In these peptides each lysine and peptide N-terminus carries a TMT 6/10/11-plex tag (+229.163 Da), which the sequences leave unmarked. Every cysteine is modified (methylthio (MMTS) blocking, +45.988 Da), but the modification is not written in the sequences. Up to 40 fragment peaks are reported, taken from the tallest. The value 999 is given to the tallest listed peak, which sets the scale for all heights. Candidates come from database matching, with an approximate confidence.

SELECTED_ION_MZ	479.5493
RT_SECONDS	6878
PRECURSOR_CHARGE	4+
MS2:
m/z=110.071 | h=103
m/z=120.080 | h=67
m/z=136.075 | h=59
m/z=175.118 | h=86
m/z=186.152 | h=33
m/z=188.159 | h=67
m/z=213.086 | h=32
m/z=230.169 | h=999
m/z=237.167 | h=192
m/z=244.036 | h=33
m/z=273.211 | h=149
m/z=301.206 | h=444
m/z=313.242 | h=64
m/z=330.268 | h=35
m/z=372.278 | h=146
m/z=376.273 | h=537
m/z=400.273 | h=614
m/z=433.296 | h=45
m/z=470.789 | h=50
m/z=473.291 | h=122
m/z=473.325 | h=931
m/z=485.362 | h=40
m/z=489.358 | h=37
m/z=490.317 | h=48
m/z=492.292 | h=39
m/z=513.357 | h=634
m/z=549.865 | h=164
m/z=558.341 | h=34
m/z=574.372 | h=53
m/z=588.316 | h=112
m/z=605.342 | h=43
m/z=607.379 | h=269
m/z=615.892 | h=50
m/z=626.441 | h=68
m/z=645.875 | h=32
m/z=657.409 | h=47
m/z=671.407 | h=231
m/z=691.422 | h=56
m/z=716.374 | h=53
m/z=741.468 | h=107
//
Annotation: 376.273 y1 +K, 473.325 y2 +P, 237.167 y2(2+), 574.372 y3 +T, 301.206 b1 +A, 400.273 b2 +V, 513.357 b3 +L, 626.441 b4 +I, 741.468 b5 +D, 549.865 b6(2+) +K, 607.379 b7(2+) +D, 671.407 b8(2+) +Q, 273.211 a1, 372.278 a2, 485.362 a3, 473.291 internal DK, 588.316 internal DKD, 716.374 internal DKDQ, 230.169 cleaved tag
Proposed peptide: AVLIDKDQTPK (confident, 99%)
Mods: only the fixed ones
Chemical formula: C78[13C]12H154N17[15N]3O24
Precursor error: -4.0 ppm
Share of listed intensity explained: 85%
Cleavages seen: 10 of 10
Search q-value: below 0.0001
Observed mass: 1914.168 Da

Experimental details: Species listed for the study: Mus musculus and Rattus norvegicus. Cleavage enzyme: trypsin. What were the spectra measured on? Q Exactive HF.